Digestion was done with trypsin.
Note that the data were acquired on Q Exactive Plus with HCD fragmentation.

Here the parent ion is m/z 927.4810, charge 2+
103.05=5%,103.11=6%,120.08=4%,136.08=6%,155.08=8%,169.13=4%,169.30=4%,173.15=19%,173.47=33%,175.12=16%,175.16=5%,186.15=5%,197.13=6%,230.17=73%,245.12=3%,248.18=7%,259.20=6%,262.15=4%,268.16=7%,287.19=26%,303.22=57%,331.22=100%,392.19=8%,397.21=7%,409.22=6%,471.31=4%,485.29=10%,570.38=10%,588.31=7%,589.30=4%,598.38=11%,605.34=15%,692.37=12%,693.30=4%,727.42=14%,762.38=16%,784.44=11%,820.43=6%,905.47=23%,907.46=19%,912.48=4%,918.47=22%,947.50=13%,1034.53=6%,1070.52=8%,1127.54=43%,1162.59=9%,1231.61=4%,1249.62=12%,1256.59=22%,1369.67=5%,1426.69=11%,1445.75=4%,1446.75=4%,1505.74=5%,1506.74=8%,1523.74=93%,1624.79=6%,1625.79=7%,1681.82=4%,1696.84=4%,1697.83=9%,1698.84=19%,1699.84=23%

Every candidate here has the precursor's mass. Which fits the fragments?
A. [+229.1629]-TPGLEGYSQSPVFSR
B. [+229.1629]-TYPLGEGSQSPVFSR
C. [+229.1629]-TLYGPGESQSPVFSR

A
The b and y ions that match come to 24 for A, 15 for B and 15 for C.

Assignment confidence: confident
Peak annotations: immonium F 120.08; immonium Y 136.08; int. PG 155.08; int. PV-CO 169.13; y1 175.12; int. PV 197.13; tag ion 230.17; y2-NH3 245.12; y2 262.15; int. PGL 268.16; a1 303.22; b1 331.22; y3-NH3 392.19; int. PGLE 397.21; y3 409.22; b3 485.29; a4 570.38; y5-NH3 588.31; b4 598.38; y5 605.34; y6 692.37; b5 727.42; y14++ 762.38; b6 784.44; y7 820.43; y8 907.46; parent-H2O++ 918.47; b7 947.50; b8 1034.53; y9 1070.52; y10 1127.54; b9 1162.59; b10-H2O 1231.61; b10 1249.62; y11 1256.59; y12 1369.67; y13 1426.69; b12 1445.75; b12 13C 1446.75; y14-H2O 1505.74; y14-H2O 13C 1506.74; y14 1523.74